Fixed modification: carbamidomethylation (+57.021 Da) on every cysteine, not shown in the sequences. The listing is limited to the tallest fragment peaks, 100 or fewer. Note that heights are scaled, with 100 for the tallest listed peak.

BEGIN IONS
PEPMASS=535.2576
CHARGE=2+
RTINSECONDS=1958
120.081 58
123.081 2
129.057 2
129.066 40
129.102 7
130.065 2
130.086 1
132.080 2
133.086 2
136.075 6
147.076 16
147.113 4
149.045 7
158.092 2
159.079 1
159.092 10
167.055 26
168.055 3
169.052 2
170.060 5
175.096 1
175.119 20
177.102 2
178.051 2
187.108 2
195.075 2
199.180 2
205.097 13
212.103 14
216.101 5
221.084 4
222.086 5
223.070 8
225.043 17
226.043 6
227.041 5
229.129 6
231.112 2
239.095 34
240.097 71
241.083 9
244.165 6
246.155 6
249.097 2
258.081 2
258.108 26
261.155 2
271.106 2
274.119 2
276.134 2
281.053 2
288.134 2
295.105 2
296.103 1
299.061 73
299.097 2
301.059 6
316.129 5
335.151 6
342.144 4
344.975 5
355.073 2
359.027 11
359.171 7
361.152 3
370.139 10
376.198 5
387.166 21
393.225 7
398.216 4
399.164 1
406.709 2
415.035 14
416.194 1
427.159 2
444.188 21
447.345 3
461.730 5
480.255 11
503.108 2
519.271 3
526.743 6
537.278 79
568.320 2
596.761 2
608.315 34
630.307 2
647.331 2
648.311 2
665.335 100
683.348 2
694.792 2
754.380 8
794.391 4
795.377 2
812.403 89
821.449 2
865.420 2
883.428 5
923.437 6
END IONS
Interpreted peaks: y1-H2O 129.102, y1-NH3 130.086, y1 147.113, imm(W) 159.092, y2-NH3 187.108, y3 261.155, a2 288.134, b2 316.129, a3 359.171, b3 387.166, y4 398.216, parent-NH3 2+ 526.743, y6 568.320, y7-H2O 665.335, y7 683.348, y8 754.380, y9-H2O 865.420, y9 883.428
Ranking:
1) WEADGIHGGK: 0.99
Mods: none
Formula: C47H68N14O15
Calculated monoisotopic mass: 1068.4989 Da
Matched intensity: 18%
Bonds covered: 7 of 9
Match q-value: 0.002
Precursor neutral mass: 1068.501 Da
Termini: one end was not made by the enzyme
Stretches of unproven order: G5-I6

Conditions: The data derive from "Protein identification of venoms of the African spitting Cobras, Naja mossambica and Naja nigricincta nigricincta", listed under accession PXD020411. Species in the dataset: Naja mossambica and Naja nigricincta nigricincta. Sample details: material: venom; extract: unstained SDS-PAGE, in-gel trypsin digestion; method: DDA re-run with precursor exclusion list. The proteins were cleaved with trypsin.